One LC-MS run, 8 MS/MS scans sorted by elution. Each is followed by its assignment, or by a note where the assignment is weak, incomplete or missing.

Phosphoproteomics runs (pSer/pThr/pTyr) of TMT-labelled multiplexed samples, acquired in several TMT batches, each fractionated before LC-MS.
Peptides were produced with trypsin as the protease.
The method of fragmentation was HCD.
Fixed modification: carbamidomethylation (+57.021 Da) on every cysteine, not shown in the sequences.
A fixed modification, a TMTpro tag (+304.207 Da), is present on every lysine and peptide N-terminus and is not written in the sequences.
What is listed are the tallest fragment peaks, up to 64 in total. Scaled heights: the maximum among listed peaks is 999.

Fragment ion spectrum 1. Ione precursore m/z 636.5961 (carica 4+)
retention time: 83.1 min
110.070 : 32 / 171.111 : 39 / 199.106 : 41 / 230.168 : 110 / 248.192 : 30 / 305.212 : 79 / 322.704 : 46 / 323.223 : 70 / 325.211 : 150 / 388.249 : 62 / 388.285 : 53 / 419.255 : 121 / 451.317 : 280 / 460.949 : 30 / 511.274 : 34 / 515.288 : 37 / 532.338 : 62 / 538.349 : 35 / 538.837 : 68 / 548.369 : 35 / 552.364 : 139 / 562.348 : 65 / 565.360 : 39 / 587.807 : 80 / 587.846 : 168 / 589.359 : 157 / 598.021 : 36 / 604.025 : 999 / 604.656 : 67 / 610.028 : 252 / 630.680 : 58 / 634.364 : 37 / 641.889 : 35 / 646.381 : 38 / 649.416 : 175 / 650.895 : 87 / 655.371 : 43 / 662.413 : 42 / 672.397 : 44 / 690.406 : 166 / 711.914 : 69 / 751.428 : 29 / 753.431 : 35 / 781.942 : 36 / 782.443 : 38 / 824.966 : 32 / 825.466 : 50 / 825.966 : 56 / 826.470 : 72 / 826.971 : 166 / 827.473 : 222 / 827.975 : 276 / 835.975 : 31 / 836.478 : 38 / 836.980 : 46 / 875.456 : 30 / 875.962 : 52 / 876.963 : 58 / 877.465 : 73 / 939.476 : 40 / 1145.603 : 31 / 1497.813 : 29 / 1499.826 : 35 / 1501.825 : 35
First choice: NLGTPTSST(+79.97)PRPSITPTK
Confidence in the match: outside chance, 30%
Could also be: NLGTPTS(+79.97)STPRPSITPTK (outside chance, 15%); NLGTPTSSTPRPSIT(+79.97)PTK (outside chance, 15%); NLGTPTSS(+79.97)TPRPSITPTK (outside chance, 10%)
Localization is not certain.
Precursor neutral mass: 2542.355 Da
Peak identities for the first candidate:
451.32 y(1)
649.42 y(3)
690.41 b(4)
589.36 b(3)
325.21 y(3)²⁺
552.36 y(2)
419.26 b(1)
650.90 y(9)²⁺
305.21 cleaved tag
532.34 b(2)
672.40 b(4)-H2O
662.41 a(4)
641.89 y(9)-H2O²⁺
1145.60 b(9)-H3PO4

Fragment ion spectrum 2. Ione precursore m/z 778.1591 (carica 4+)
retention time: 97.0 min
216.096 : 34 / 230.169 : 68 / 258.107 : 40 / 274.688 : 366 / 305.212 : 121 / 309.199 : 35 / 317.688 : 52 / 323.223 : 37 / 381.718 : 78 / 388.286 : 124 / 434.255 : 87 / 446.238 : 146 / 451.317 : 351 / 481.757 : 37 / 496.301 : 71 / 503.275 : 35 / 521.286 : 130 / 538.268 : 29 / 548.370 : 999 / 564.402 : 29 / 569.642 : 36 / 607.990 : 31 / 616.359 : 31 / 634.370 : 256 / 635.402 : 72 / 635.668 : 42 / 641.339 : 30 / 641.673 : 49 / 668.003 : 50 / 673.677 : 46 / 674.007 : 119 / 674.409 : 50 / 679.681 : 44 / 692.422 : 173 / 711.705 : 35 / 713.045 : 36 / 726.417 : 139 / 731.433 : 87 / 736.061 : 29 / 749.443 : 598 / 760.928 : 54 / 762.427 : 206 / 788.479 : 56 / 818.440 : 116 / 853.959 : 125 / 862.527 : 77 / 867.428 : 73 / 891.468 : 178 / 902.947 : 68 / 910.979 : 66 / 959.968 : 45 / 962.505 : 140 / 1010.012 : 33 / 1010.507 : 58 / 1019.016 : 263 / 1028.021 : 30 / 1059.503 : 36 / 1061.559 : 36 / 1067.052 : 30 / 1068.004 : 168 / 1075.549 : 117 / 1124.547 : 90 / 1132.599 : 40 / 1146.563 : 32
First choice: ESLQEAGKS(+79.97)DANTDLIGGSPK
Confidence in the match: secure, 98%
Precursor error: -2.9 ppm
Precursor neutral mass: 3108.607 Da
Peak identities:
548.37 y(2)
749.44 y(5)
274.69 y(2)²⁺
451.32 y(1)
1019.02 b(14)-H3PO4²⁺
634.37 b(3)
762.43 b(4)
891.47 b(5)
692.42 y(4)
1068.00 b(14)²⁺
962.51 b(6)
726.42 b(8)²⁺
521.29 b(2)
853.96 b(11)-H3PO4²⁺
305.21 cleaved tag
1075.55 b(15)-H3PO4²⁺
818.44 b(10)-H3PO4²⁺
1124.55 b(15)²⁺
434.26 b(1)
731.43 y(5)-H2O
862.53 y(6)
867.43 b(10)²⁺
635.40 y(3)
902.95 b(11)²⁺
910.98 b(12)-H3PO4²⁺
760.93 b(9)-H3PO4²⁺
674.41 y(4)-H2O
959.97 b(12)²⁺
258.11 int(QE)
309.20 y(3)-H2O²⁺
503.28 b(2)-H2O
216.10 int(NT)
616.36 b(3)-H2O

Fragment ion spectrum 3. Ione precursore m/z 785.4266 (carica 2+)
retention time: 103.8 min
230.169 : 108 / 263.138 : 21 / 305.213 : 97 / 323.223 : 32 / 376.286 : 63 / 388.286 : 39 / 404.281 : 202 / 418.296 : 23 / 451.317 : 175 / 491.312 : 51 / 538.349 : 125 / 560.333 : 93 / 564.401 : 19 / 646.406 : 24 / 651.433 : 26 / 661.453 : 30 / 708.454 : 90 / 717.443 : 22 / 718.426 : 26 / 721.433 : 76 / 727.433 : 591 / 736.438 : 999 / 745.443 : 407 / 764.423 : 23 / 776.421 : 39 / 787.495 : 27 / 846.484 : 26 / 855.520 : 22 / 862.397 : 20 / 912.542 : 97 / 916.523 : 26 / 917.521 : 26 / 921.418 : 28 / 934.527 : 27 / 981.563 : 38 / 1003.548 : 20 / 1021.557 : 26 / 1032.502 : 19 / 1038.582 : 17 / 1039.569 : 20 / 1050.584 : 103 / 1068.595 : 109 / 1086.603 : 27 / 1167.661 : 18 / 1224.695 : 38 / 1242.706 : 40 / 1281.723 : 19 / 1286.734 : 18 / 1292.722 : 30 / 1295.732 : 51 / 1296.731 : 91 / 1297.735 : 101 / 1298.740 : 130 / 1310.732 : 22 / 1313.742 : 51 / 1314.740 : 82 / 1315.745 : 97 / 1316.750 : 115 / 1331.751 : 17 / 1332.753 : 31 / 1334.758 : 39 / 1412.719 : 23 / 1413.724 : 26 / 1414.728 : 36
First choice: VSS(+79.97)GFGLSK
Confidence in the match: secure, 99%
Precursor error: -4.7 ppm
Precursor neutral mass: 1568.839 Da
Peak identities:
736.44 precursor-H3PO4²⁺
404.28 b(1)
451.32 y(1)
538.35 y(2)
1068.60 y(8)-H3PO4
305.21 cleaved tag
912.54 y(6)
560.33 b(3)-H3PO4
708.45 y(4)
376.29 a(1)
491.31 b(2)
776.42 precursor-H2O²⁺
981.56 y(7)-H3PO4
934.53 b(7)-H3PO4
1021.56 b(8)-H3PO4
651.43 y(3)
764.42 b(5)-H3PO4
855.52 y(5)
862.40 b(5)
1032.50 b(7)

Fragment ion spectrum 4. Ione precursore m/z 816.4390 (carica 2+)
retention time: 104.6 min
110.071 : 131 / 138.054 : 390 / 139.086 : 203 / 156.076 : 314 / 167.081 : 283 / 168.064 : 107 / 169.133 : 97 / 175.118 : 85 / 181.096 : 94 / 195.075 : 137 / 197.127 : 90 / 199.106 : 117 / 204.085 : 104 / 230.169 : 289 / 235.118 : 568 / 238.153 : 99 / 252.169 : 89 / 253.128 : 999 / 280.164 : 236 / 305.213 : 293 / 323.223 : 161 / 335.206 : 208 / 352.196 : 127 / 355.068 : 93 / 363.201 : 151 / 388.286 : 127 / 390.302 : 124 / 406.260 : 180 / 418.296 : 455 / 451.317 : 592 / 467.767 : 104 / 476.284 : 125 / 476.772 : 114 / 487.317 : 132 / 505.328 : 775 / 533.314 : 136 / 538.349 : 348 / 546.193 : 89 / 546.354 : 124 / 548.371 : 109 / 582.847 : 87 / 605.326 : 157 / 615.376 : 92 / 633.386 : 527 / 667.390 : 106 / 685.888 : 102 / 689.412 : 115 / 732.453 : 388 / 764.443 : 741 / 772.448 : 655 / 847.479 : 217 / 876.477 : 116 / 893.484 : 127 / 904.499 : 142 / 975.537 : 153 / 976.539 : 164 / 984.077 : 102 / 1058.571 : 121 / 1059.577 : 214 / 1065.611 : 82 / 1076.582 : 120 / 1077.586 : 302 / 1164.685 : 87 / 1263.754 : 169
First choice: TVPST(+79.97)PTLVVPH
Confidence in the match: probable, 90%
Could also be: TVPSTPT(+79.97)LVVPH (outside chance, 10%)
Localization is not certain.
Precursor error: -1.3 ppm
Precursor neutral mass: 1630.863 Da
Specificity: one end was not made by the enzyme
Peak identities for the first candidate:
253.13 y(2)
505.33 b(2)
772.45 b(5)-H3PO4
235.12 y(2)-H2O
156.08 y(1)
305.21 cleaved tag
406.26 b(1)
487.32 b(2)-H2O
110.07 immonium H
352.20 y(3)
689.41 b(4)

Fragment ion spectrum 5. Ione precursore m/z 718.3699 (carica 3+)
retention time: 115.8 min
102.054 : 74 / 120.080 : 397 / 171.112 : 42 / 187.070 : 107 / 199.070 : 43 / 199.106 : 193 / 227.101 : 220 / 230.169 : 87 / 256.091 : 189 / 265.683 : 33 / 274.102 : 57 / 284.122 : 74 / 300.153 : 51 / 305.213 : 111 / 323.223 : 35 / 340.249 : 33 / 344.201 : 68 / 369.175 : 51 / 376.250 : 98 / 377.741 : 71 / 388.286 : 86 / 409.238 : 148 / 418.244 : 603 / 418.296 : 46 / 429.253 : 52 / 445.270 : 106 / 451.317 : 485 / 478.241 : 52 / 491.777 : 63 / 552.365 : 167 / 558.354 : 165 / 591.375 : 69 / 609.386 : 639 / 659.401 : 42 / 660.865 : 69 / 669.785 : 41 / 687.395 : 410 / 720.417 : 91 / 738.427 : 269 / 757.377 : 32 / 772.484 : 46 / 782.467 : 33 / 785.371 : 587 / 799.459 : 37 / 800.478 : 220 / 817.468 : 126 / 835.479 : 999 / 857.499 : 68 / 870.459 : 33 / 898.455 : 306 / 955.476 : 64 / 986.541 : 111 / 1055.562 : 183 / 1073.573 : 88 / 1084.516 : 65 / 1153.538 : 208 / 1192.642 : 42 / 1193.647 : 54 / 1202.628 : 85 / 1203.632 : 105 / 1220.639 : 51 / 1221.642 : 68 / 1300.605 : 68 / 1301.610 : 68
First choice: AS(+79.97)LEIGESFPEGTK
Confidence in the match: secure, 98%
Precursor error: -3.3 ppm
Precursor neutral mass: 2152.088 Da
Peak identities:
835.48 y(5)
609.39 y(3)
418.24 y(5)²⁺
785.37 b(4)
451.32 y(1)
687.40 b(4)-H3PO4
120.08 immonium F
898.46 b(5)
738.43 y(4)
227.10 int(PE)
800.48 b(5)-H3PO4
1153.54 b(8)-H2O
199.11 int(PE-CO)
256.09 int(GES-H2O)
552.37 y(2)
558.35 b(3)-H3PO4
409.24 y(5)-H2O²⁺
817.47 y(5)-H2O
986.54 b(7)-H3PO4
305.21 cleaved tag
187.07 int(GE)
445.27 b(2)-H3PO4
376.25 b(1)
720.42 y(4)-H2O
1073.57 b(8)-H3PO4
102.05 immonium E
284.12 int(PEG)
591.38 y(3)-H2O
857.50 b(6)-H3PO4
1221.64 b(9)-H3PO4 isotope
1300.61 b(9)-H2O
1301.61 b(9)-H2O isotope
1084.52 b(7)
955.48 b(6)
491.78 y(6)²⁺
274.10 int(GES)
300.15 int(EIG)
1220.64 b(9)-H3PO4
171.11 int(IG)
870.46 a(5)
757.38 a(4)

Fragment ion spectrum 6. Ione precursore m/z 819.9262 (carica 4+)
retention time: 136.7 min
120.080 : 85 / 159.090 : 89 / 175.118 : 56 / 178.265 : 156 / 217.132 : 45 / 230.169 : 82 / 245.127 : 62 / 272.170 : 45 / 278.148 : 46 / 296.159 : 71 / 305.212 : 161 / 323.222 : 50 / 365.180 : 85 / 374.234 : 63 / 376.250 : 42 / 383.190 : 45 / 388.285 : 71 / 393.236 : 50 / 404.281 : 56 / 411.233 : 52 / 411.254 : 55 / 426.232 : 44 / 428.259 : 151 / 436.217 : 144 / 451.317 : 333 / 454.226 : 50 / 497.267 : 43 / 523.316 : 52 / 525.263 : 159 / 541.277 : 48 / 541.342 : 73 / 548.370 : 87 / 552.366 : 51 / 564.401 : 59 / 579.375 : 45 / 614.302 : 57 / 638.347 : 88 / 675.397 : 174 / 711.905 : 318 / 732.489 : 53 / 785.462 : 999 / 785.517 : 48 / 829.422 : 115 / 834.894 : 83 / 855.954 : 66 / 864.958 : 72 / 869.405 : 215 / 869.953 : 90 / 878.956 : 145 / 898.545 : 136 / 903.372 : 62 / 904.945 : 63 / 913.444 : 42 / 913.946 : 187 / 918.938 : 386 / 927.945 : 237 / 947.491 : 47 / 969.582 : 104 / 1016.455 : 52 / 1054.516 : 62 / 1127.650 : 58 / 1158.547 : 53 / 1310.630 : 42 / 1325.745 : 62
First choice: TLSS(+79.97)PSNRPSGEASVPPTSAALPFLPVGR
Confidence in the match: uncertain, 55%
Could also be: TLS(+79.97)SPSNRPSGEASVPPTSAALPFLPVGR (outside chance, 20%); T(+79.97)LSSPSNRPSGEASVPPTSAALPFLPVGR (outside chance, 10%)
Localization is not certain.
Precursor neutral mass: 3275.676 Da
Peak identities for the first candidate:
785.46 y(7)
918.94 b(15)-H2O²⁺
711.91 y(14)²⁺
927.95 b(15)²⁺
869.41 b(14)-H2O²⁺
675.40 b(4)-H3PO4
305.21 cleaved tag
525.26 int(PPTSAA)
428.26 y(4)
878.96 b(15)-H3PO4²⁺
898.55 y(8)
829.42 b(14)-H3PO4²⁺
969.58 y(9)
120.08 immonium F
834.89 b(13)²⁺
541.34 y(5)
296.16 int(PPT)
1325.75 y(13)
245.13 int(PF)
1127.65 y(11)
614.30 b(8)²⁺
175.12 y(1)
411.23 y(4)-NH3
454.23 int(PPTSA)
393.24 y(7)²⁺
278.15 int(PPT-H2O)
383.19 int(PPTS)
217.13 int(PF-CO)

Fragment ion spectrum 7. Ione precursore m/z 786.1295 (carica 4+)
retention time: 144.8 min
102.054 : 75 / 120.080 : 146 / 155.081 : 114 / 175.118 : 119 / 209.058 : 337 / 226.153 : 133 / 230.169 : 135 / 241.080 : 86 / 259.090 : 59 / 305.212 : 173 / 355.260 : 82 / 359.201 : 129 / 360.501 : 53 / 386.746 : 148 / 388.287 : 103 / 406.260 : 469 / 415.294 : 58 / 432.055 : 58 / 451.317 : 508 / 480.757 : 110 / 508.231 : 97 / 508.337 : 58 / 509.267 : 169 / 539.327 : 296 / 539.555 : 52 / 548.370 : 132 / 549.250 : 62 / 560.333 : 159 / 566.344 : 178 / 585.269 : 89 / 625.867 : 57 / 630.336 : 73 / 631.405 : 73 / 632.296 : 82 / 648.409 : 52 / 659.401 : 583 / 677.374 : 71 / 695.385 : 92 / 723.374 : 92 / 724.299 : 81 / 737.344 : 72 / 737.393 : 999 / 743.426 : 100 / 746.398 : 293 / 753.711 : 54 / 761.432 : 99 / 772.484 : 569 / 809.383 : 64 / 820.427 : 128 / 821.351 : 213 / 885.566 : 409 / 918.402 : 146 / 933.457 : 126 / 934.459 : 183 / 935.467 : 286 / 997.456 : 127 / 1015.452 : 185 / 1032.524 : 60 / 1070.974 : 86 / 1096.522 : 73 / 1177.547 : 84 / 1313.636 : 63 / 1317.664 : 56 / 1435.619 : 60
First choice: TPGVLLPGVGGPSAFGM(+15.99)TS(+79.97)PPPPTS(+79.97)PSR
Confidence in the match: favoured, 65%
Could also be: TPGVLLPGVGGPSAFGM(+15.99)T(+79.97)SPPPPTS(+79.97)PSR (outside chance, 10%); TPGVLLPGVGGPSAFGM(+15.99)TS(+79.97)PPPPT(+79.97)SPSR (outside chance, 5%); TPGVLLPGVGGPS(+79.97)AFGM(+15.99)TSPPPPTS(+79.97)PSR (outside chance, 5%)
Localization is not certain.
Precursor neutral mass: 3140.489 Da
Peak identities for the first candidate:
659.40 b(4)
772.48 b(5)
406.26 b(1)
885.57 b(6)
821.35 y(7)
1015.45 y(9)
305.21 cleaved tag
560.33 b(3)
120.08 immonium F
918.40 y(8)
359.20 y(3)
820.43 y(8)-H3PO4
175.12 y(1)
508.23 y(9)²⁺
723.37 y(7)-H3PO4
724.30 y(6)
631.41 a(4)

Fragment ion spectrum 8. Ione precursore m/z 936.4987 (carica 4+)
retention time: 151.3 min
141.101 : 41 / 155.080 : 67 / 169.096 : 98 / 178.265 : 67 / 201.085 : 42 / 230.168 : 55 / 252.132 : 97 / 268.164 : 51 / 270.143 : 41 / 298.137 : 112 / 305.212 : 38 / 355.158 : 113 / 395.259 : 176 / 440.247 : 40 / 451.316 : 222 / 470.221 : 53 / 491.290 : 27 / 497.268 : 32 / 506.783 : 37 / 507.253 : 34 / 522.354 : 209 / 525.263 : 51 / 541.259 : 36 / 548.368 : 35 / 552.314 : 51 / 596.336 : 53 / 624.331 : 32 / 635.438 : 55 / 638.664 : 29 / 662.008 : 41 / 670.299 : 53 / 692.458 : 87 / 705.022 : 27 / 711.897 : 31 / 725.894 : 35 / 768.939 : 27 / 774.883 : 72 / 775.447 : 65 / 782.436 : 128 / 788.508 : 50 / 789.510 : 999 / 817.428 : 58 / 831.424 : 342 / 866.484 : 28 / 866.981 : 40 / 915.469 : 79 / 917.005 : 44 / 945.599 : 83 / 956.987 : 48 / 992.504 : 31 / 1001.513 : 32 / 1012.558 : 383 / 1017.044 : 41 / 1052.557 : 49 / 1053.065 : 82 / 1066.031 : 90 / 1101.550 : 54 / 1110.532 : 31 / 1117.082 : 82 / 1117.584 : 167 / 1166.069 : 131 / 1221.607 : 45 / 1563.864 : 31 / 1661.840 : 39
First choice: WQRPAS(+79.97)PPPFLPATAEAEPAEGLGVPGLAK
Confidence in the match: probable, 95%
Precursor error: -3.3 ppm
Precursor neutral mass: 3741.966 Da
Peak identities:
789.51 y(5)
1012.56 b(6)-H3PO4
831.42 b(11)²⁺
451.32 y(1)
522.35 y(2)
395.26 y(5)²⁺
1117.58 b(18)-H3PO4²⁺ isotope
1166.07 b(18)²⁺
782.44 b(11)-H3PO4²⁺
355.16 int(PAEG)
298.14 int(AEP)
169.10 int(PA)
252.13 int(PAT-H2O)
1066.03 b(16)²⁺
692.46 y(4)
945.60 y(7)
1117.08 b(18)-H3PO4²⁺
1053.07 b(17)-H3PO4²⁺ isotope
915.47 b(13)²⁺
774.88 b(10)²⁺
155.08 int(PG)
775.45 b(3)
635.44 y(3)
1101.55 b(17)²⁺
470.22 int(PATAE)
552.31 int(PPPFL)
525.26 int(PAEGLG)
268.16 int(PGL)
1052.56 b(17)-H3PO4²⁺
956.99 b(14)-H2O²⁺
917.01 b(14)-H3PO4²⁺
201.09 int(AE)
1017.04 b(16)-H3PO4²⁺
270.14 int(PAT)
141.10 int(PA-CO)
866.98 b(13)-H3PO4²⁺ isotope
1661.84 b(11)
305.21 cleaved tag
506.78 b(6)-H3PO4²⁺
541.26 int(PATAEA)
725.89 b(10)-H3PO4²⁺
1001.51 b(15)²⁺
1563.86 b(11)-H3PO4
992.50 b(15)-H2O²⁺
1110.53 b(6)
866.48 b(13)-H3PO4²⁺
491.29 b(1)